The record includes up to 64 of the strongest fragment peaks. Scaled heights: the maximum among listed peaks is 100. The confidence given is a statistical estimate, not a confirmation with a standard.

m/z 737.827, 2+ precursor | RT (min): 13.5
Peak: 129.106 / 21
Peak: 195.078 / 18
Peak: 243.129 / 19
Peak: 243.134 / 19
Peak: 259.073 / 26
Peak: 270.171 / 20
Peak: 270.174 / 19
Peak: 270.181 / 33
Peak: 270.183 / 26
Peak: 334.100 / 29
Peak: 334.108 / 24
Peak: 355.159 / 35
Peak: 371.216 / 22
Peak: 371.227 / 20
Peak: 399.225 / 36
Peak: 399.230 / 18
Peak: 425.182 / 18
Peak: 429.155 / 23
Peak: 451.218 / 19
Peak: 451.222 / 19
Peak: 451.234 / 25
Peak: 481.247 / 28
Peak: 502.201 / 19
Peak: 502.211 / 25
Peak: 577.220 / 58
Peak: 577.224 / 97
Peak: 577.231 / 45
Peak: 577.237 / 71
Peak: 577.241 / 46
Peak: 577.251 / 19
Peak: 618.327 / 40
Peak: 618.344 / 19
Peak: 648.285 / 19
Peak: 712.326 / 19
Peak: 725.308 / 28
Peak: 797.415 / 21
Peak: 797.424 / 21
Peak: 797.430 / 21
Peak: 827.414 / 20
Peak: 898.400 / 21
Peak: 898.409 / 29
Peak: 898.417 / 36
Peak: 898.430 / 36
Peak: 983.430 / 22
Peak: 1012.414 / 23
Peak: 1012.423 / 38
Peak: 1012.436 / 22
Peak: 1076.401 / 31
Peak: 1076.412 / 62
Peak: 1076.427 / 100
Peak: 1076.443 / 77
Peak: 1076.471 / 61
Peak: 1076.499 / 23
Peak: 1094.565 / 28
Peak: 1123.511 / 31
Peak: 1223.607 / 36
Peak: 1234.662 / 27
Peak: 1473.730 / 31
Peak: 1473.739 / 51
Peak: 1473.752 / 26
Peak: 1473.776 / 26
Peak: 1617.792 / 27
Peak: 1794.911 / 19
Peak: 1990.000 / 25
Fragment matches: y5 = 577.231, y10 = 1076.427, b3 +GVI = 270.181, b4 +E = 399.225, b9 = 898.417, b11 +PQ = 1123.511, y3-H2O = 334.108, y10-CH4SO = 1012.423, a2 = 129.106, a4 = 371.227
Putative peptide: GVIEPDTDAPQEM[Oxidation]G [fairly high]
Monoisotopic mass: 1473.6293 Da
Share of listed intensity explained: 19%
Backbone bonds with an ion: 4 of 13
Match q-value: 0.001
Order not shown by the fragments: G1-I3, P5-A9, P10-Q11, E12-G14

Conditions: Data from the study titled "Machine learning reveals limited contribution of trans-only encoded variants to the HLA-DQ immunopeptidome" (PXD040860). Organism: Homo sapiens. Experimental condition: run type: fraction series; strain: IHW09093; material: HLA-homozygous B lymphoblastoid cells; medium: RPMI with 15% fetal bovine serum and sodium pyruvate; extract: HLA-DQ-bound peptides (SPVL3 antibody affinity eluate); fraction: RP-HPLC fraction 19. No digest: the peptides were measured without adding a protease. Instrument used: TripleTOF 5600.